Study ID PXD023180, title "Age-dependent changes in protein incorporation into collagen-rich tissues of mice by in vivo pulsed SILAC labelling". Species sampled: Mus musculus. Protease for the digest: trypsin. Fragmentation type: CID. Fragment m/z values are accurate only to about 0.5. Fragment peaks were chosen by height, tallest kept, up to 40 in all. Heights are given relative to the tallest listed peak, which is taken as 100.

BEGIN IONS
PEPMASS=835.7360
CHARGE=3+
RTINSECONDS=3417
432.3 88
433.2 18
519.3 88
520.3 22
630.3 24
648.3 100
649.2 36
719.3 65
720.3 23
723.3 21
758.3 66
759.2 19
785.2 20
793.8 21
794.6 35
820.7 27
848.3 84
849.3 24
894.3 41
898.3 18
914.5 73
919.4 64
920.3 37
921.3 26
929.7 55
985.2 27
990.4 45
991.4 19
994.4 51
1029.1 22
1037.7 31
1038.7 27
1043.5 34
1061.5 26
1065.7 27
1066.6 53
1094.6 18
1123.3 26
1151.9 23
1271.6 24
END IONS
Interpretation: SSM[Oxidation]KTLAYLFSGAAAAAEAESGGGGGK
Est. probability: 99%
Runners-up: none
Formula: C106H169N29O39S; Calculated mass: 2504.1853 Da; Error: +0.3 ppm; Share of listed intensity explained: 73%; Bond coverage: 12 of 26; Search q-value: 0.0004; Organism: Mus musculus
Matched peaks: y6+ = 432.3, y6+ iso1 = 433.2, y7+ = 519.3, y7+ iso1 = 520.3, y8-H2O+ = 630.3, y8+ = 648.3, y8+ iso1 = 649.2, y9+ = 719.3, y9+ iso1 = 720.3, b14++ or y24-NH3+++ = 723.3, b15++ = 758.3, b16++ = 793.8, y10+ = 848.3, y10+ iso1 = 849.3, b18++ = 894.3, b8+ = 898.3, y11+ = 919.4, y11+ iso1 = 920.3, b19++ = 929.7, y12+ = 990.4, y12+ iso1 = 991.4, b20++ = 994.4, b21++ = 1037.7, y13+ = 1061.5, b23++ = 1094.6, b24++ = 1123.3, b25++ = 1151.9